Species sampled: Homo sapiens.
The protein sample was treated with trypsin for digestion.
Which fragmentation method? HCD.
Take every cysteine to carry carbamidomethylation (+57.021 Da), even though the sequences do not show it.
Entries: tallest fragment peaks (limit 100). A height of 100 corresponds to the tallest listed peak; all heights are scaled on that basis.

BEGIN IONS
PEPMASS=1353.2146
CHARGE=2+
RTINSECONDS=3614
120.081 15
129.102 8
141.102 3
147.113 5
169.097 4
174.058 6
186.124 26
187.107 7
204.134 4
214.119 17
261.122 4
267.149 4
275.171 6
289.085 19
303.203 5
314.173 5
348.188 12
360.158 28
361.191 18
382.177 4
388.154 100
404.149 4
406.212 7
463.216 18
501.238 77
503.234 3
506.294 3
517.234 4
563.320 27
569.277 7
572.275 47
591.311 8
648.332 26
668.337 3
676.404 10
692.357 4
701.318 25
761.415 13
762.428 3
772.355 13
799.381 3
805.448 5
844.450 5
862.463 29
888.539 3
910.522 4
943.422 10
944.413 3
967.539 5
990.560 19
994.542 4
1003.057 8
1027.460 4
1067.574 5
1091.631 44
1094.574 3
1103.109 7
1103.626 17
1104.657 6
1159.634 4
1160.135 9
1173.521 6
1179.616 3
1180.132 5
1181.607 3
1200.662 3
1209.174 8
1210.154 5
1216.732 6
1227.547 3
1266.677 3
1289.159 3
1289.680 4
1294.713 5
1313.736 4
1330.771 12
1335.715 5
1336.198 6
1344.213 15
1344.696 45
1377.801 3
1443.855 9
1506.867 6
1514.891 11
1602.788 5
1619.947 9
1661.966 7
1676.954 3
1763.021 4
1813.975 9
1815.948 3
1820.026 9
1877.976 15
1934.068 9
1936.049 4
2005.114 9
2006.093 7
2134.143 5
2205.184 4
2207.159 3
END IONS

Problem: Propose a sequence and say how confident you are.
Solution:
1. [Acetyl]-MDVLAEANGTFALNLLKTLGKDNSK (very high)

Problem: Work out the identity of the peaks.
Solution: 120.081 imm. F | 129.102 y1-H2O | 147.113 y1 | 174.058 b1 | 186.124 internal GK | 289.085 b2 | 314.173 internal LAE | 348.188 y3 | 360.158 a3 | 388.154 b3 | 463.216 y4 | 501.238 b4 | 572.275 b5 | 591.311 y5 | 648.332 y6 | 701.318 b6 | 761.415 y7 | 772.355 b7 | 844.450 y8-H2O | 862.463 y8 | 910.522 y17 2+ | 943.422 b9 | 967.539 y18 2+ | 990.560 y9 | 994.542 y19-NH3 2+ | 1003.057 y19 2+ | 1067.574 y20 2+ | 1094.574 y21-NH3 2+ | 1103.109 y21 2+ | 1159.634 y22 2+ | 1160.135 y22 2+ iso1 | 1173.521 b11-H2O | 1179.616 b22 2+ | 1200.662 y23-NH3 2+ | 1209.174 y23 2+ | 1216.732 y11 | 1266.677 y24 2+ | 1313.736 y12-NH3 | 1330.771 y12 | 1344.213 parent-H2O 2+ | 1344.696 parent-NH3 2+ | 1443.855 y13 | 1514.891 y14 | 1602.788 b15 | 1661.966 y15 | 1763.021 y16 | 1820.026 y17 | 1934.068 y18 | 2005.114 y19 | 2134.143 y20 | 2205.184 y21